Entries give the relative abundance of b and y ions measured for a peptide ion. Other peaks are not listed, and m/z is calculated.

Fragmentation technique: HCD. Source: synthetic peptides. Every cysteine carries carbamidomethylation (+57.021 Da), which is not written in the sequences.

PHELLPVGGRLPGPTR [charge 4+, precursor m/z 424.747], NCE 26
#1 (175.12 2) (y_1)
#2 (187.11 1) (y_3^2+)
#3 (235.12 13) (b_2)
#4 (239.13 1) (b_4^2+)
#5 (295.67 1) (b_5^2+)
#6 (344.19 6) (b_6^2+)
#7 (364.16 12) (b_3)
#8 (369.55 39) (y_11^3+)
#9 (427.25 4) (y_8^2+)
#10 (430.24 1) (y_4)
#11 (455.76 100) (y_9^2+)
#12 (477.25 29) (b_4)
#13 (505.30 48) (y_10^2+)
#14 (527.29 4) (y_5)
#15 (553.83 66) (y_11^2+)
#16 (590.33 29) (b_5)
#17 (640.38 2) (y_6)
#18 (687.38 1) (b_6)

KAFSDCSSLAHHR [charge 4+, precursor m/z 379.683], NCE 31
#1 (156.59 5) (y_2^2+)
#2 (175.12 62) (y_1)
#3 (200.14 8) (b_2)
#4 (225.12 35) (y_3^2+)
#5 (260.64 39) (y_4^2+)
#6 (312.18 76) (y_2)
#7 (317.18 41) (y_5^2+)
#8 (347.21 21) (b_3)
#9 (360.70 67) (y_6^2+)
#10 (404.21 74) (y_7^2+)
#11 (434.24 20) (b_4)
#12 (449.24 73) (y_3)
#13 (484.23 19) (y_8^2+)
#14 (520.27 100) (y_4)
#15 (541.74 4) (y_9^2+)
#16 (549.27 42) (b_5)
#17 (633.36 23) (y_5)
#18 (709.30 5) (b_6)
#19 (720.39 17) (y_6)
#20 (807.42 6) (y_7)

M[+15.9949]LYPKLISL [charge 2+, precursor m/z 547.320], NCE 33
#1 (132.10 48) (y_1)
#2 (219.13 100) (y_2)
#3 (261.13 92) (b_2)
#4 (325.17 1) (b_5^2+)
#5 (335.73 6) (y_6^2+)
#6 (381.71 3) (b_6^2+)
#7 (417.26 2) (y_7^2+)
#8 (424.19 84) (b_3)
#9 (438.26 1) (b_7^2+)
#10 (445.30 3) (y_4)
#11 (521.24 2) (b_4)
#12 (573.40 12) (y_5)
#13 (649.34 6) (b_5)
#14 (670.45 87) (y_6)
#15 (762.42 37) (b_6)
#16 (833.51 39) (y_7)
#17 (875.51 16) (b_7)
#18 (946.60 2) (y_8)
#19 (962.54 5) (b_8)

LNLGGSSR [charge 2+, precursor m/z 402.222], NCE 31
#1 (175.12 8) (y_1)
#2 (228.13 55) (b_2)
#3 (262.15 3) (y_2)
#4 (288.66 1) (y_6^2+)
#5 (341.22 2) (b_3)
#6 (349.18 4) (y_3)
#7 (406.20 26) (y_4)
#8 (463.23 100) (y_5)
#9 (576.31 78) (y_6)
#10 (690.35 35) (y_7)